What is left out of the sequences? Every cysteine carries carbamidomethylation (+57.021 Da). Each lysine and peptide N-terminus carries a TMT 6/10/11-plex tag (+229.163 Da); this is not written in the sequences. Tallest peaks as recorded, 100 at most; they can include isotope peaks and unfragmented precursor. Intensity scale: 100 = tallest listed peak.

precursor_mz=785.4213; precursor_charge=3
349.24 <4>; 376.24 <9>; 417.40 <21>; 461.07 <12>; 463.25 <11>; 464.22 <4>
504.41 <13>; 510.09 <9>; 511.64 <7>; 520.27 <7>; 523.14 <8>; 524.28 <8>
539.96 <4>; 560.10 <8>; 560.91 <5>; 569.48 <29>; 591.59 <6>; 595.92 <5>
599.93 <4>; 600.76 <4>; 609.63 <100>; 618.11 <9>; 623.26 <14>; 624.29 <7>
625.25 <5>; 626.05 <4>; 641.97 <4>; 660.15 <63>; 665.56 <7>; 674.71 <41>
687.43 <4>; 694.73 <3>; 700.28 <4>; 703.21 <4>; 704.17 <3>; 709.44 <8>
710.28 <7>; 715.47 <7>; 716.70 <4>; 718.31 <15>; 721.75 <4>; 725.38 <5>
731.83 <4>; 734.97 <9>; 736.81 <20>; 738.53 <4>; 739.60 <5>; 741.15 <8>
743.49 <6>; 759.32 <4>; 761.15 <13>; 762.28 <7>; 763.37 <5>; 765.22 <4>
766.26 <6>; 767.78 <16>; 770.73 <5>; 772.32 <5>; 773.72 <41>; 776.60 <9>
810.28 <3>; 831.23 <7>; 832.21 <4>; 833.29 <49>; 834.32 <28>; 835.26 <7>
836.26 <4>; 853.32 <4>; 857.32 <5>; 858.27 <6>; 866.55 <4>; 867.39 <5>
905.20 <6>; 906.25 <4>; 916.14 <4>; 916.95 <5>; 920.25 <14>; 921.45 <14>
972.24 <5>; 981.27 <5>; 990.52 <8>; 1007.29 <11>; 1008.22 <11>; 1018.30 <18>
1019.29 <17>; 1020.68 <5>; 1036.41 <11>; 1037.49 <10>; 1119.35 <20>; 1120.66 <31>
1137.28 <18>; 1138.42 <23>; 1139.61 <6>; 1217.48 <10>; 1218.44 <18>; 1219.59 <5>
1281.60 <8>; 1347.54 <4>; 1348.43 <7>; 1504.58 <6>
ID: GLAS(ph)PTSITPISSPLCSK (prob. 95%)
Modifications: phosphorylation on S4
Formula: C94[13C]8H175N22[15N]2O34PS
Calculated mass: 2353.2370 Da
Precursor error: +2.2 ppm
Intensity explained: 50%
Bonds covered: 9 of 17
Organism: Mus musculus
Residues whose order the peaks leave open: G1-I8, P14-L15
Interpreted peaks: 376.24 is y1; 417.40 is y5++; 463.25 is y2; 464.22 is y2 13C; 504.41 is y7++; 520.27 is b9-H3PO4++; 569.48 is b9++; 609.63 is y9++; 618.11 is b10++; 623.26 is y3; 624.29 is y3 13C; 660.15 is y10++; 674.71 is b11++; 718.31 is y4-H2O or b12++; 761.15 is b14-H3PO4++ or b13++; 833.29 is y5; 834.32 is y5 13C; 920.25 is y6; 1007.29 is y7; 1018.30 is b8-H2O; 1036.41 is b8; 1120.66 is y8; 1137.28 is b9; 1217.48 is y9; 1347.54 is b11

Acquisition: Sampled organism(s): Mus musculus. Sample conditions: strain: Collaborative Cross strains (mixed in multiplex); material: liver; treatment: fasted 6 hours; extract: Fe-NTA phosphopeptide enrichment; multiplexed samples: male and female mice of 58 Collaborative Cross strains plus pooled reference. The protease here was trypsin. Dissociation method: CID. MS2 resolution: low (0.5 m/z tolerance).